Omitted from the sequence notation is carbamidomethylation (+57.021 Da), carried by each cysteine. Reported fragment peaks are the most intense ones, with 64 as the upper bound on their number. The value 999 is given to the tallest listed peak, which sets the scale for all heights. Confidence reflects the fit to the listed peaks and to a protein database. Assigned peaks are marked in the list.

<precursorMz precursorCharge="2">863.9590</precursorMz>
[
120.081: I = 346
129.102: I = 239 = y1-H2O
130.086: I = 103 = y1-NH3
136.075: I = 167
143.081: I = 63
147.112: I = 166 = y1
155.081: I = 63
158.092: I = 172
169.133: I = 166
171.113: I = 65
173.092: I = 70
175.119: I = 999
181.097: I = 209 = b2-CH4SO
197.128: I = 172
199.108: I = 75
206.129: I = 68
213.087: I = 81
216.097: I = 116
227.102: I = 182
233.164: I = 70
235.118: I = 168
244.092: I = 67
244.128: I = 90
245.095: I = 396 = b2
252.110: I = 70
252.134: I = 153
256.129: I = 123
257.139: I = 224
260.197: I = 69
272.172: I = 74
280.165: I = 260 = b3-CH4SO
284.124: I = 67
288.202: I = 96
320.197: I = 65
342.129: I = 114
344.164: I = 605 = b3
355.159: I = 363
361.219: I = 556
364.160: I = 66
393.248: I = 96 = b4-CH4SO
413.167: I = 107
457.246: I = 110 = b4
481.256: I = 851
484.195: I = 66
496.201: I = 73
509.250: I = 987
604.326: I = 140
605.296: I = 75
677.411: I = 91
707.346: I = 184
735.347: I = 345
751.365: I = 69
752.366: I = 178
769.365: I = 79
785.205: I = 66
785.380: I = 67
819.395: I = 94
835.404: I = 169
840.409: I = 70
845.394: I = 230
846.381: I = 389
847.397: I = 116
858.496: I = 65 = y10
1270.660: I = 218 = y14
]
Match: M[Oxidation]PVIPDEATLAAAAAAAK
Estimated confidence: good, 90%
Formula: C75H127N19O25S | Calculated mass: 1725.8971 Da | Precursor error: +3.7 ppm | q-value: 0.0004 | Organism: Chlamydomonas reinhardtii | Precursor neutral mass: 1725.903 Da | Residues whose order the peaks leave open: M1-P2, P5-A8, T9-A17

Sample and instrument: Sampled organism(s): Chlamydomonas reinhardtii. The study characterises the ciliary glycocalyx of Chlamydomonas reinhardtii, whose main component is the mucin-like glycoprotein FMG1B, using cryo-EM, cryo-ET and proteomics, and compares wild type with fmg1b and fmg1a-fmg1b mutants. The runs deposited here are in-source CID LC-MS/MS analyses of isolated cilia from the wild-type strain, used to identify N-glycosites of FMG1B. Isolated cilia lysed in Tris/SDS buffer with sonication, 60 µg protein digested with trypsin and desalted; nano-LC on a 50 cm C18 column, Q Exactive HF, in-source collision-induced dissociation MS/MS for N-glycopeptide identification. Sample details: strain: M32; genotype: wild type; material: isolated cilia. Proteins were cut into peptides with trypsin. The instrument was Q Exactive HF, and the fragmentation method was HCD.